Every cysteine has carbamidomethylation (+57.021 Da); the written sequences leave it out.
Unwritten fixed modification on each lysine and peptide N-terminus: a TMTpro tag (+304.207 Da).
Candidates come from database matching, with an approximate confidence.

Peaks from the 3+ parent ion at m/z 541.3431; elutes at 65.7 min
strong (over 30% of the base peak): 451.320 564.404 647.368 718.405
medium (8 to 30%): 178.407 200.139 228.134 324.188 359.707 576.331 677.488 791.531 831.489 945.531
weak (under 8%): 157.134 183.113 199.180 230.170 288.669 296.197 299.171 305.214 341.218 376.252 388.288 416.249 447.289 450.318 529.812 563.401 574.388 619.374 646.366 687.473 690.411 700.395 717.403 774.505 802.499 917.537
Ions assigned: 200.139 is int IN-CO; 228.134 is int IN; 299.171 is int AIN; 305.214 is cleaved tag; 341.218 is int INI; 376.252 is b1; 447.289 is b2; 451.320 is y1; 564.404 is y2; 576.331 is b3; 619.374 is a4; 647.368 is b4; 677.488 is y3; 690.411 is a5; 700.395 is b5-H2O; 718.405 is b5; 774.505 is y4-NH3; 791.531 is y4; 831.489 is b6; 917.537 is a7; 945.531 is b7
Likeliest peptide: AAEAAINILK
Certainty: secure
Modified residues: only the fixed ones
Explained intensity: 84%
From protein: Interferon-inducible double-stranded RNA-dependent protein kinase activator A (PRKRA, O75569)
Location: 91-100
Organism: Homo sapiens
Neutral mass: 1621.007 Da
Order not fixed by the main ion series: none

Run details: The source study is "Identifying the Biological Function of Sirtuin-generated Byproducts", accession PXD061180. Sample species: Homo sapiens. Sample conditions: strain: HCT116; material: cell lysate; extract: soluble fraction after 48-58 °C heat gradient; multiplexed treatments: water control, O-acetyl-ADP-ribose, ADP-ribose, nicotinamide, NAD, AMP (1 mM each). Digestion: trypsin. Spectra were acquired by HCD fragmentation; the instrument was Orbitrap Fusion Lumos.